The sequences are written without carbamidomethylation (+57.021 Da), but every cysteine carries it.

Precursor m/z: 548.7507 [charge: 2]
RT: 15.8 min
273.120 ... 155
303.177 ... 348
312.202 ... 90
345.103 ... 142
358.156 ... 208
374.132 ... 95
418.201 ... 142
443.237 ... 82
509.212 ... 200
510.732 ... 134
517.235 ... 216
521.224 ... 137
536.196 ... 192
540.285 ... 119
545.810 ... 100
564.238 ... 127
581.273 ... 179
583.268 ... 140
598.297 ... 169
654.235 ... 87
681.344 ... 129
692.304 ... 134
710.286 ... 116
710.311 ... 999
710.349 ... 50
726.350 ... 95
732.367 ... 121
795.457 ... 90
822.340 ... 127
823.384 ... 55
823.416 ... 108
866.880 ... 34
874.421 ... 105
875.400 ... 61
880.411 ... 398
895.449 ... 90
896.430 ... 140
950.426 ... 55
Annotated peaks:
m/z 303.177: y2
m/z 418.201: y3
m/z 581.273: y4
m/z 710.311: y5
m/z 823.384: y6
m/z 880.411: y7
m/z 564.238: y4-17
m/z 692.304: y5-18
m/z 521.224: internal-IEYD
m/z 536.196: internal-EYDQ
Proposed sequence: DTGIEYDQR [0.99]
Mods: none; Monoisotopic mass: 1095.4833 Da; Precursor error: +3.3 ppm; Matched intensity: 45%; Protein: D-amino acid dehydrogenase (dadA, Q579E2); Protein positions: 125-133; Species: Brucella abortus; Order not shown by the fragments: D1-T2, Q8-R9

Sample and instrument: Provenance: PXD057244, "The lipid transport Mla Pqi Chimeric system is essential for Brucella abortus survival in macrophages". The sample was sourced from Brucella abortus. Conditions of this sample: material: cell lysate; extract: Strep-tag affinity pull-down of MpcA (MagStrep XT beads). The sample was digested using trypsin. The experiment used timsTOF Pro as its mass spectrometer.